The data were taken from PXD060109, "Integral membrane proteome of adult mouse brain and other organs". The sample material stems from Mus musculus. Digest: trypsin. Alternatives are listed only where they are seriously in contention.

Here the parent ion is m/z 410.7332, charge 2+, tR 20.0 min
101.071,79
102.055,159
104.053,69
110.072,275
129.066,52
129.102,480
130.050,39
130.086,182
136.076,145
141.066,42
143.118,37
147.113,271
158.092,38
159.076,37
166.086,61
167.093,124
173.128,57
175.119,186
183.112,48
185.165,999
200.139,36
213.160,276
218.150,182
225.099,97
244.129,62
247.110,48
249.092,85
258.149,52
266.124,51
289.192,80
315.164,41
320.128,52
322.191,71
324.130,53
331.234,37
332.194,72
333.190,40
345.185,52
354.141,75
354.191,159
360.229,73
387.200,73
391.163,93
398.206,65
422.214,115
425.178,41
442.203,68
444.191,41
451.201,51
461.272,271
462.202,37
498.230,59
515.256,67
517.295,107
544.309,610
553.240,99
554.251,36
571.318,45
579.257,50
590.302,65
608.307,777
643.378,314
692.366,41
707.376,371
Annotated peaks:
ion	m/z
y1	147.113
y2	218.150
y5	461.272
y6	608.307
y7	707.376
y7++	354.191
b2	213.160
y1-H2O	129.102
y1-NH3	130.086
y2-H2O	200.139
y6-CH4SO	544.309
y6-H2O	590.302
y7-CH4SO	643.378
y7-CH4SO++	322.191
y7-H2O++	345.185
a2	185.165
internal-TAA	244.129
internal-VM(+15.99)	247.110
internal-M(+15.99)T	249.092
internal-TAAA	315.164
internal-M(+15.99)TA	320.128
internal-M(+15.99)TAA	391.163
M immonium	104.053
Likeliest peptide: IVM(+15.99)TAAAK
Est. probability: 99%
Elemental formula: C35H65N9O11S | Monoisotopic mass: 819.4524 Da | Mass error: -0.7 ppm | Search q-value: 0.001